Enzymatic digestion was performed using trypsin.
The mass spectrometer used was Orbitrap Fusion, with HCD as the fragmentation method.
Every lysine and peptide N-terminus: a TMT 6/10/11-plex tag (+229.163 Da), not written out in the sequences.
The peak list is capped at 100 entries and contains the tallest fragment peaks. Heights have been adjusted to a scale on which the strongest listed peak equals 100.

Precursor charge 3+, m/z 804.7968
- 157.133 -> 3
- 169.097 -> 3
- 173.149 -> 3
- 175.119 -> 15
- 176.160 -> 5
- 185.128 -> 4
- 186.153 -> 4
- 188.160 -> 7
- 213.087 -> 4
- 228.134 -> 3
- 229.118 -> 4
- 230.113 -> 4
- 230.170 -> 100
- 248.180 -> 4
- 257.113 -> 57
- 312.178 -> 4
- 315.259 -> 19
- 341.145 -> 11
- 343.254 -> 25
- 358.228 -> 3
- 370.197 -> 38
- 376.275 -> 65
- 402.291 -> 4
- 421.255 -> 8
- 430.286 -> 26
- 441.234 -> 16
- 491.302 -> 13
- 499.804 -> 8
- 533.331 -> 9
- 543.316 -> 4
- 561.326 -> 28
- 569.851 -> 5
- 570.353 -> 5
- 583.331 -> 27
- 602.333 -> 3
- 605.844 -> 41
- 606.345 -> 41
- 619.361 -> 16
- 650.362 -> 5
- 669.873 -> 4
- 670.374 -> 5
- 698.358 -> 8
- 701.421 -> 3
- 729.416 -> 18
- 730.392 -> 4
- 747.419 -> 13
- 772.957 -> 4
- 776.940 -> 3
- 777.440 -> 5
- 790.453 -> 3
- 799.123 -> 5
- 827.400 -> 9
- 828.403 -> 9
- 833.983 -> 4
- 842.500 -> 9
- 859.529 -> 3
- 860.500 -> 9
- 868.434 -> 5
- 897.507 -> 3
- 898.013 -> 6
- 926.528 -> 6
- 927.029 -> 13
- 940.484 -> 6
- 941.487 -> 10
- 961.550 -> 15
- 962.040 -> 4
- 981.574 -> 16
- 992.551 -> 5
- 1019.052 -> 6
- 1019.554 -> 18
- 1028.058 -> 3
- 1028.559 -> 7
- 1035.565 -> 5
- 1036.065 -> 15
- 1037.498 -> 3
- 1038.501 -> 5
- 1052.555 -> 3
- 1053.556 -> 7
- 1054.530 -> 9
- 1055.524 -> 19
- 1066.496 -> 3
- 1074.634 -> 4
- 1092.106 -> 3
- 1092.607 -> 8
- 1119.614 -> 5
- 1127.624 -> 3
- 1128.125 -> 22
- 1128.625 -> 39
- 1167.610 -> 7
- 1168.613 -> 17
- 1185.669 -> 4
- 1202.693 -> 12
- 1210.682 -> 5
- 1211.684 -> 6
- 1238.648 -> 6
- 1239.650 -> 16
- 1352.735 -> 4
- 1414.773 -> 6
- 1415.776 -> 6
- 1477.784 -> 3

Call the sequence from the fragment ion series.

Precursor: m/z 804.7968; charge: 3+; neutral mass: 2411.369 Da.

y ladder, read from the C-terminal end, beginning with water plus a proton (19.018):
y1 376.275: +357.257 = K(+229.16)
y2 491.302: +115.027 = D
y3 619.361: +128.059 = Q
y4 747.419: +128.058 = Q
y5 860.500: +113.081 = L/I
y6 961.550: +101.050 = T
y7 1074.634: +113.084 = L/I
y8 1202.693: +128.059 = Q
y10 1414.773: +212.080 = a gap, perhaps D + P
From the last y ion to the whole peptide (MH+): 997.60 = a stretch that the mass alone does not identify

The b-ion series, read from the N-terminus, with a start of 1.007 (one proton):
b1 343.254: +342.247 = L/I with the terminal +229.16
b2 430.286: +87.032 = S
b3 561.326: +131.040 = M
b5 729.416: +168.090 = a gap, perhaps A + P
b6 842.500: +113.084 = L/I
b ion 1210.682: +368.182 = a stretch that the mass alone does not identify

Between the cleavages of b 842.500 and y 1414.773, by the precursor mass: 156.11 = R

Combined: LSM[168.090 Da]LR[212.080 Da]QLTLQQDK. These steps give only the mass of each gap. Any L could be I.

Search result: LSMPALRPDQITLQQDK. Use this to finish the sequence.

The gap of 168.090 is PA, calculated 168.090.
The gap of 212.080 is PD, calculated 212.080.
Calculated mass 2411.361 Da; observed 2411.369 Da.

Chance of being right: 99%
Ions assigned:
  230.170 intact tag
  315.259 a1
  341.145 int. PDQ
  343.254 b1
  376.275 y1
  402.291 a2
  430.286 b2
  491.302 y2
  499.804 b7²⁺
  533.331 a3
  543.316 b3-H2O
  561.326 b3
  602.333 y3-NH3
  605.844 b9²⁺
  606.345 b9²⁺ 13C
  619.361 y3
  650.362 y9-H2O²⁺
  669.873 b10²⁺
  670.374 b10²⁺ 13C
  701.421 a5
  729.416 b5
  730.392 y4-NH3
  747.419 y4
  776.940 b12²⁺
  777.440 b12²⁺ 13C
  799.123 p-NH3³⁺
  842.500 b6
  860.500 y5
  897.507 b14²⁺
  898.013 b14²⁺ 13C
  926.528 y14²⁺
  927.029 y14²⁺ 13C
  961.550 y6
  981.574 b7-NH3
  1019.052 b16²⁺
  1035.565 y16²⁺
  1074.634 y7
  1185.669 y8-NH3
  1202.693 y8
  1210.682 b9
  1211.684 b9 13C
  1414.773 y10
  1415.776 y10 13C